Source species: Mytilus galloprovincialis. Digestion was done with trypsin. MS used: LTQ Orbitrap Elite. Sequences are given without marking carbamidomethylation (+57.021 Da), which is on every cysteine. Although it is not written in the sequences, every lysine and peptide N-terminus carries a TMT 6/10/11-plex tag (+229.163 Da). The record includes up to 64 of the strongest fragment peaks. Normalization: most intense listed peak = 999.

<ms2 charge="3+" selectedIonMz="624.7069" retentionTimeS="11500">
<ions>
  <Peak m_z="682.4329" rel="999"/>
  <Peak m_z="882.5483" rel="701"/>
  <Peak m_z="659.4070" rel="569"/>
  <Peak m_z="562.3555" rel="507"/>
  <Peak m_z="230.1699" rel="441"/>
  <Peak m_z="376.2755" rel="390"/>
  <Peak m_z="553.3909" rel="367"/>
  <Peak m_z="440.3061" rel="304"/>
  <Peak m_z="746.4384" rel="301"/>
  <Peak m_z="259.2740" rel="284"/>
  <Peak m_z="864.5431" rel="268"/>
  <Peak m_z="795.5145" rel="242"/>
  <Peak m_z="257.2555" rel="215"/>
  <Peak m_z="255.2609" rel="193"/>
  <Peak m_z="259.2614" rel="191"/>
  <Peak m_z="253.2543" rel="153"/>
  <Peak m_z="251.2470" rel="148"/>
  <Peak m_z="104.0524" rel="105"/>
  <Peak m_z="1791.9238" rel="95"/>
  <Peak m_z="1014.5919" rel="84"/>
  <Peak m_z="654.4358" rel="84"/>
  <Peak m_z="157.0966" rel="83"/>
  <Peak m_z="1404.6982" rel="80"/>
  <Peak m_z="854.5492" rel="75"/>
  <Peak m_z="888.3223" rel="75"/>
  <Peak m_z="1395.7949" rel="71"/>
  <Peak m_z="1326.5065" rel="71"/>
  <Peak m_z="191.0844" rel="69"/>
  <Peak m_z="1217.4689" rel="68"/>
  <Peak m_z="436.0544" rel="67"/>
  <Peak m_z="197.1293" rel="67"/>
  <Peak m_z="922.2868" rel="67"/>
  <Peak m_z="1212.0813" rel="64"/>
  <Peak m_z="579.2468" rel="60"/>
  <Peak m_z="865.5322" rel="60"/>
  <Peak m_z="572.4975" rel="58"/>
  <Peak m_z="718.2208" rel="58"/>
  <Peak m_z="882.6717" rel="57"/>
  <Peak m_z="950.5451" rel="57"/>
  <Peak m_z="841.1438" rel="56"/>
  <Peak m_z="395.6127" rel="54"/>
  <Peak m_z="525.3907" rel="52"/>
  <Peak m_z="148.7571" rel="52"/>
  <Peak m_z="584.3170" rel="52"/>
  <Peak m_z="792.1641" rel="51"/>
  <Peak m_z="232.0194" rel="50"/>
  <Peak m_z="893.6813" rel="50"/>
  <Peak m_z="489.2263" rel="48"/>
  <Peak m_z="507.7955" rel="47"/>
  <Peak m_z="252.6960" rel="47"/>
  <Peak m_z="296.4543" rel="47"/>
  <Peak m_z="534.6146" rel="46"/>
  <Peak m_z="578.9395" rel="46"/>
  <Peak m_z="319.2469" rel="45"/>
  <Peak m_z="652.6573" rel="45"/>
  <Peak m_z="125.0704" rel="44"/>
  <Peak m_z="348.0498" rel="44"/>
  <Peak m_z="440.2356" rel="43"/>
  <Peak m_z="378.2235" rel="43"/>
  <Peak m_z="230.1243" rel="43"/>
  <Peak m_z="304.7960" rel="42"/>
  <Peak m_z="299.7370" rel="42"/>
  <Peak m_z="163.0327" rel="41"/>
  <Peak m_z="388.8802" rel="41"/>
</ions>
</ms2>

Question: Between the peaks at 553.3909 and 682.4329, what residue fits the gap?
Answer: The residue matching the gap of 129.0420 is glutamate (E), residue mass 129.0426.

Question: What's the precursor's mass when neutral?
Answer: The expression (m/z − 1.00728) × 3 evaluates to 1871.099 Da.

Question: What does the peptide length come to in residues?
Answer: 12 residues in total.

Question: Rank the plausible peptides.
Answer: PLLEISMISPWK
Confidence: 0.99
Also possible: nothing close

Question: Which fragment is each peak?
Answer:
m/z 104.0524: imm M
m/z 230.1699: whole tag
m/z 376.2755: y1+
m/z 440.3061: b2+
m/z 525.3907: a3+
m/z 553.3909: b3+
m/z 562.3555: y2+
m/z 654.4358: a4+
m/z 659.4070: y3+
m/z 682.4329: b4+
m/z 746.4384: y4+
m/z 795.5145: b5+
m/z 854.5492: a6+
m/z 864.5431: b6-H2O+
m/z 882.5483: b6+

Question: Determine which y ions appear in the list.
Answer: y1, y2, y3 and y4.

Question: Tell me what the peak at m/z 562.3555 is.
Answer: The annotation at m/z 562.3555 is y2+, which stands for the last 2 residues (WK), charge 1+.

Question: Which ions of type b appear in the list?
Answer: b2, b3, b4, b5 and b6.